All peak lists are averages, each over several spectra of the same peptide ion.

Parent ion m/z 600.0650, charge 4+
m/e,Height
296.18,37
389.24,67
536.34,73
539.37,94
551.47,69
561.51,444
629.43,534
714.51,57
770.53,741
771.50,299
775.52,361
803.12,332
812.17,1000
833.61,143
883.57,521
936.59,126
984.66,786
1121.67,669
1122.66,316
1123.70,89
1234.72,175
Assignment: RLSEAAFGEAMLHTIGYIYVR
Certainty: 0.90
Close rivals: nothing close
Calculated monoisotopic mass: 2396.2311 Da; Matched intensity: 83%; Bond coverage: 6 of 20; Residues the ladder does not order: R1-F7, G8-M11, G16-R21
Fragment matches: 770.53 -> y6 | 883.57 -> y7 | 984.66 -> y8 | 1121.67 -> y9 | 561.51 -> y9++ | 1234.72 -> y10 | 812.17 -> y14++ | 775.52 -> b7 | 803.12 -> y14-H2O++ | 539.37 -> b5-H2O | 771.50 -> y6 isotope | 1122.66 -> y9 isotope

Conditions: Species: Zea mays. The fragmentation method was HCD. Low-resolution MS/MS; allow 0.5 m/z on fragment masses.